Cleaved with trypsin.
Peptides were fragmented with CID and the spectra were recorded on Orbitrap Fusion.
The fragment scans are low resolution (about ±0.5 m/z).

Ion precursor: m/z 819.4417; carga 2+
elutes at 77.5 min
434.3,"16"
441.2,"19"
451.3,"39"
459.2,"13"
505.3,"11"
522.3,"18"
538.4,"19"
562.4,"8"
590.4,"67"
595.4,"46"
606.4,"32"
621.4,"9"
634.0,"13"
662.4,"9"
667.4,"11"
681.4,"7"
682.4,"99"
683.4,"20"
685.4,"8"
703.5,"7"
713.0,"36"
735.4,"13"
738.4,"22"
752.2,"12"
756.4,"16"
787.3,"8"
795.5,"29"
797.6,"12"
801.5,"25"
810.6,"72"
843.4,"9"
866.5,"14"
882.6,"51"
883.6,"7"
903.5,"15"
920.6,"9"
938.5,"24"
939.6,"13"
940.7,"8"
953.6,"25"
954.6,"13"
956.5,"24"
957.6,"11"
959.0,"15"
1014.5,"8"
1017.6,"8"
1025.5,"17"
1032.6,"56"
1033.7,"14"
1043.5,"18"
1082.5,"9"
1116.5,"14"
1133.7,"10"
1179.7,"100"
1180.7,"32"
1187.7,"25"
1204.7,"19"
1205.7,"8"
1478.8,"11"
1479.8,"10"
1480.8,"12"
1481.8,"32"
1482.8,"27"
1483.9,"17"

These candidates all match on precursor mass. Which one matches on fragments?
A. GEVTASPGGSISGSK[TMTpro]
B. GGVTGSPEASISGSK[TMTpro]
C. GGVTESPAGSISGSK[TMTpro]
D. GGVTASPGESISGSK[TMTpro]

Candidate B.

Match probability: 0.99
Peak labels:
- 451.3: y_1
- 538.4: y_2
- 595.4: y_3
- 682.4: y_4
- 795.5: y_5
- 882.6: y_6
- 953.6: y_7
- 1179.7: y_9
- 590.4: y_9^2
- 634.0: y_10^2
- 662.4: y_11^2
- 713.0: y_12^2
- 459.2: b_6
- 685.4: b_8
- 756.4: b_9
- 843.4: b_10
- 956.5: b_11
- 1043.5: b_12
- 1187.7: b_14
- 441.2: b_6-18
- 667.4: b_8-18
- 738.4: b_9-18
- 938.5: b_11-18
- 1025.5: b_12-18
- 1082.5: b_13-18 or y_8
- 810.6: prec-18^2
- 683.4: y_4 isotope
- 883.6: y_6 isotope
- 939.6: b_11-18 isotope
- 954.6: y_7 isotope
- 957.6: b_11 isotope
- 1180.7: y_9 isotope